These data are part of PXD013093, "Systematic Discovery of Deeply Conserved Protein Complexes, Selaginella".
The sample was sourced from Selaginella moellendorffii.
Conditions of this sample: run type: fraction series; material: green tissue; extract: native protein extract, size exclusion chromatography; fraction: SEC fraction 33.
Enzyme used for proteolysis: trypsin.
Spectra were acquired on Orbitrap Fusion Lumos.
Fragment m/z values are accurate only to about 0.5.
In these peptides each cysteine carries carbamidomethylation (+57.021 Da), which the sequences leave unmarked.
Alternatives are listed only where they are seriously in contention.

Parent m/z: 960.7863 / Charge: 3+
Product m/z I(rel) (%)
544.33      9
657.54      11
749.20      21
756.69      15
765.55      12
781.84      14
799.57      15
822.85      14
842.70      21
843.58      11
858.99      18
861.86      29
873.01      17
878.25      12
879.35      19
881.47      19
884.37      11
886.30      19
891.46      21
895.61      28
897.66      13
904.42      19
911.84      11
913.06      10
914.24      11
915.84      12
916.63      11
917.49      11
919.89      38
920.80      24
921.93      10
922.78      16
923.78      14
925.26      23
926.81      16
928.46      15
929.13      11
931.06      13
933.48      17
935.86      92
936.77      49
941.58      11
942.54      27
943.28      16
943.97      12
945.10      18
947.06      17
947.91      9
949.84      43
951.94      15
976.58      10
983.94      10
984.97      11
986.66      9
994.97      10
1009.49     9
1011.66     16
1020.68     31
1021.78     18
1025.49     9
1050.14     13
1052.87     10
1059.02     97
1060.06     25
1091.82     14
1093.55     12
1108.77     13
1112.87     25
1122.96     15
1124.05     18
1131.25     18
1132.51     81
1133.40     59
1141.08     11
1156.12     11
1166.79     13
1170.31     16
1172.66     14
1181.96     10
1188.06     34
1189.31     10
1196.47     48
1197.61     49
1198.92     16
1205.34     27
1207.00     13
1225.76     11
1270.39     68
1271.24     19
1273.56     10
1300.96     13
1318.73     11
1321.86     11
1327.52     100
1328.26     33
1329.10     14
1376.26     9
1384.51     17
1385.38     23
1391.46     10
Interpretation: LNDFQFFVGESM[Oxidation]KDDATYVLAYYK 99%
PTMs: oxidation on M12
Molecular formula: C134H190N28O41S
Intensity explained: 31%
Backbone bonds with an ion: 15 of 23
Source protein: TCTP domain-containing protein (SELMODRAFT_161252, D8SHD6)
Protein's organism: Selaginella moellendorffii
Neutral mass: 2879.337 Da
Ion assignments: 544.33 [y4]; 657.54 [y5]; 756.69 [y6]; 765.55 [b6]; 842.70 [y14^2+]; 919.89 [y7]; 920.80 [y7 isotope]; 931.06 [b16^2+]; 935.86 [y16^2+]; 984.97 [y17^2+]; 1011.66 [b8]; 1020.68 [y8]; 1021.78 [y8 isotope]; 1091.82 [y9]; 1112.87 [b19^2+]; 1132.51 [y19^2+]; 1196.47 [y20^2+]; 1197.61 [b10]; 1321.86 [y11]; 1327.52 [y22^2+]; 1384.51 [y23^2+]